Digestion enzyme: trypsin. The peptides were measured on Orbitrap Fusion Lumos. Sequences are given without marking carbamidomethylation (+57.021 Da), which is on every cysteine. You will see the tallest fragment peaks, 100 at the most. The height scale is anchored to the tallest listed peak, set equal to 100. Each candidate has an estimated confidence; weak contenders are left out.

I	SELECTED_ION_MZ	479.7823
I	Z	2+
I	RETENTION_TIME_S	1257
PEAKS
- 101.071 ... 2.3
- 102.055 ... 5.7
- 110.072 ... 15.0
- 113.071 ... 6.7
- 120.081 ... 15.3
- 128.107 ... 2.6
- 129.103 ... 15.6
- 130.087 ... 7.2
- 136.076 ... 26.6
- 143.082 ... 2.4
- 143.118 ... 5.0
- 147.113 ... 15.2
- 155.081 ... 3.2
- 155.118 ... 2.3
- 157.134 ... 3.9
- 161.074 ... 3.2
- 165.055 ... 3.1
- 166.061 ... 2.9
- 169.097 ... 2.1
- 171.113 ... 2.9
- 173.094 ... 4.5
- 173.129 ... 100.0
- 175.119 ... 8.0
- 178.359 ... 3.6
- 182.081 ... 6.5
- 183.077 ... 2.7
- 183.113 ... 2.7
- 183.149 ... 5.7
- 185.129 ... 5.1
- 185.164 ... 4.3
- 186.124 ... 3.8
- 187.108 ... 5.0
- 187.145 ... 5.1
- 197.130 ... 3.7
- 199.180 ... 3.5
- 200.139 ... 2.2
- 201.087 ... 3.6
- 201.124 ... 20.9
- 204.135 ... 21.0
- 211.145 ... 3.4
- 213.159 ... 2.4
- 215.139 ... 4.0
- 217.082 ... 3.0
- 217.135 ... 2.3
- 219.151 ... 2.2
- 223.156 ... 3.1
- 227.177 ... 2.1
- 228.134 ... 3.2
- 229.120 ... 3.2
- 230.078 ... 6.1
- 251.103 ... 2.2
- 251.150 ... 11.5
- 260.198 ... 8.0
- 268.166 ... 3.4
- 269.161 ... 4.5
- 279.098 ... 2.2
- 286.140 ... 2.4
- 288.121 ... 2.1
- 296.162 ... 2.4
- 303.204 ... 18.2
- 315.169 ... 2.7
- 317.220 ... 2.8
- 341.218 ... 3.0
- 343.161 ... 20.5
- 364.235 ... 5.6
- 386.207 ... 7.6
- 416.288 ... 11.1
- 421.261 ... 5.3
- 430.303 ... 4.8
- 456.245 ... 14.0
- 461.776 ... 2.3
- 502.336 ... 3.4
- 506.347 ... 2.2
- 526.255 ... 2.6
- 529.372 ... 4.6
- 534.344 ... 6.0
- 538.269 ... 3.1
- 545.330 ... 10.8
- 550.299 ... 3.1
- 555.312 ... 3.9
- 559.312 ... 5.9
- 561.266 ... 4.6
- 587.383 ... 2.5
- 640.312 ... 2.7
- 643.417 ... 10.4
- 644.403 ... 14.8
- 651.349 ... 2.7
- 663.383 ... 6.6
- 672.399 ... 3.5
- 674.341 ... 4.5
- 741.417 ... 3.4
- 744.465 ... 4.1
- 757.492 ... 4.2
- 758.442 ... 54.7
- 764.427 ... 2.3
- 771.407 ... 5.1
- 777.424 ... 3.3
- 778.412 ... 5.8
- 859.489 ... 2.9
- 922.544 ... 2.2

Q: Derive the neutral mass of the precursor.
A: Applying (m/z − 1.00728) × 2 yields 957.550 Da.

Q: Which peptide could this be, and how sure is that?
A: SLDNLLVGK (prob. 0.99)

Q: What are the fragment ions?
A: 147.113 (y1), 204.135 (y2), 303.204 (y3), 416.288 (y4), 529.372 (y5), 643.417 (y6), 758.442 (y7), 201.124 (b2), 129.103 (y1-18), 130.087 (y1-17), 186.124 (y2-18), 187.108 (y2-17), 741.417 (y7-17), 183.113 (b2-18), 526.255 (b5-17), 173.129 (a2), 341.218 (internal NLL), 343.161 (internal LDN), 456.245 (internal LDNL)

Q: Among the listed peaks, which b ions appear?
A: b2.